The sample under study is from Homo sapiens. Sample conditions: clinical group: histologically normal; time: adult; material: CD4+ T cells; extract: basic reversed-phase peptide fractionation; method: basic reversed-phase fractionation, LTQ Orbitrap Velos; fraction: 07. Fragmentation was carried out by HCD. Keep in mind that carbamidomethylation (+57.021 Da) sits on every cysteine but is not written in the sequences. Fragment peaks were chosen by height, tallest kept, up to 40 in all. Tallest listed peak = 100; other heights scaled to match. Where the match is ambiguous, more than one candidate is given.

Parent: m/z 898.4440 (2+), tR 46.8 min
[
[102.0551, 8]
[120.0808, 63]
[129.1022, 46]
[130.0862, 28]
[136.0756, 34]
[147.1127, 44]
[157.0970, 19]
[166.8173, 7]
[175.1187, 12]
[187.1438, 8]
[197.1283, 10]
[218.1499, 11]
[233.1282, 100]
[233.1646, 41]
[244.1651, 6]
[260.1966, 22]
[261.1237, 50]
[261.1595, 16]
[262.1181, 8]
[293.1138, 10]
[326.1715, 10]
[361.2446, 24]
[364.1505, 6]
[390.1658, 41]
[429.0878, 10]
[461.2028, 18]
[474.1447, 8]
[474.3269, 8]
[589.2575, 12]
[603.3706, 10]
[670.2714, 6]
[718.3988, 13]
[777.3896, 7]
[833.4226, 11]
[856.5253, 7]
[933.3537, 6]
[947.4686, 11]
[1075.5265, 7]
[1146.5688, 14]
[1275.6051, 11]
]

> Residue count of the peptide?
The peptide is 15 residues long.

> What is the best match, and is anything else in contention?
1) IFPYEAQNDDELTIK (99%)

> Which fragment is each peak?
y1 147.1127; y2 260.1966; y3 361.2446; y4 474.3269; y5 603.3706; y6 718.3988; y7 833.4226; y8 947.4686; y9 1075.5265; y10 1146.5688; y11 1275.6051; b2 261.1595; y1-H2O 129.1022; y1-NH3 130.0862; a2 233.1646; PY-CO internal 233.1282; PY internal 261.1237; YE internal 293.1138; YEA internal 364.1505; PYE internal 390.1658; PYEA internal 461.2028; NDDE internal 474.1447; PYEAQ internal 589.2575; E immonium 102.0551; F immonium 120.0808; Y immonium 136.0756

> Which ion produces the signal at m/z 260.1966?
m/z 260.1966 is assigned as y2, that is, the last 2 residues (IK), charge 1+.

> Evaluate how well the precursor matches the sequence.
Error in ppm: +3.3 (calculated m/z 898.4411).